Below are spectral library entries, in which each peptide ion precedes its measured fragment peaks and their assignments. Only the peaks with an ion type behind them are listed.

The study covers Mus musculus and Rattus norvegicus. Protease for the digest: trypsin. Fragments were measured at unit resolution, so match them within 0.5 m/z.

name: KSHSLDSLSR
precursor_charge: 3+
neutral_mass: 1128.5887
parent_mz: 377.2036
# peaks
175.1; 18 = y1
262.1; 70 = y2
277.3; 24 = b5++
334.7; 65 = b6++
353.2; 20 = b3
389.4; 19 = y7++
440.3; 21 = b4
457.7; 12 = y8++
462.3; 96 = y4
463.4; 14 = y4 iso1
478.4; 16 = b9++
501.4; 44 = y9++
577.4; 100 = y5
END
Posterior probability: 99%